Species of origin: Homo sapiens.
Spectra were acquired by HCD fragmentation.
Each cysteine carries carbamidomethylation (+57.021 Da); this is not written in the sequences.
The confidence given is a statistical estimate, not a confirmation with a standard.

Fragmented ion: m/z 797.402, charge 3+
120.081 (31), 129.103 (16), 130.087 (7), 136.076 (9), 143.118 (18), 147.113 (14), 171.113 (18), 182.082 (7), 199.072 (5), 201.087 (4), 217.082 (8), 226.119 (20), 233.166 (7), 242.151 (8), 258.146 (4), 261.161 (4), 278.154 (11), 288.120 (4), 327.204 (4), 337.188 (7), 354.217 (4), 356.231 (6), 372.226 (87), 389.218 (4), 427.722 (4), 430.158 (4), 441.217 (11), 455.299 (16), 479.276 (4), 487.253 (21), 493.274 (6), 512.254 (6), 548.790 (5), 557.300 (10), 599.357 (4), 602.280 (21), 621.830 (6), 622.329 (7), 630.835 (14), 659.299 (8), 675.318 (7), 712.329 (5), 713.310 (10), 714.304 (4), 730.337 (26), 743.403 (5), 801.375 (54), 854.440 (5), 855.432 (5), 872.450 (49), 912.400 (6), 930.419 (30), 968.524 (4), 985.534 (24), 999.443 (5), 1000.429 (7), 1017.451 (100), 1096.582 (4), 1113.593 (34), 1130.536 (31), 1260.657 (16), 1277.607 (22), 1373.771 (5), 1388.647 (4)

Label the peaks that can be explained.
F immonium 120.081, y1-H2O 129.103, y1-NH3 130.087, y1 147.113, SE-H2O internal 199.072, EA internal 201.087, SE internal 217.082, b2-NH3 226.119, FL-CO internal 233.166, IQ internal 242.151, y2-NH3 258.146, FL internal 261.161, SEA internal 288.120, NLV internal 327.204, y3-H2O 354.217, b3 356.231, y3 372.226, IQF internal 389.218, b9-H2O++ 427.722, AQDD internal 430.158, b4 455.299, y4 487.253, b10++ 493.274, b11-NH3++ 548.790, b11++ 557.300, b6 599.357, y5 602.280, b12-H2O++ 621.830, b12-H2O++ M+1 622.329, b12++ 630.835, y6-H2O 712.329, y6-NH3 713.310, y6 730.337, b8 743.403, y7 801.375, b9-H2O 854.440, b9 872.450, y8-H2O 912.400, y8 930.419, b10 985.534, y9-H2O 999.443, y9-NH3 1000.429, y9 1017.451, b11 1113.593, y10 1130.536, b12 1260.657, y11 1277.607, y12-NH3 1388.647

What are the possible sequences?
KNLVGSGSEIQFLSEAQDDPQK (prob. 99%)

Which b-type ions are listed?
b3, b4, b6, b8, b9, b10, b11 and b12.

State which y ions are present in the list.
y1, y3, y4, y5, y6, y7, y8, y9, y10 and y11.

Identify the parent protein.
UDP-glucuronic acid decarboxylase 1 (UXS1, Q8NBZ7), residues 339 to 360.

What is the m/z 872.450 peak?
The peak at m/z 872.450 is the ion b9, which here means the first 9 residues (KNLVGSGSE), charge 1+.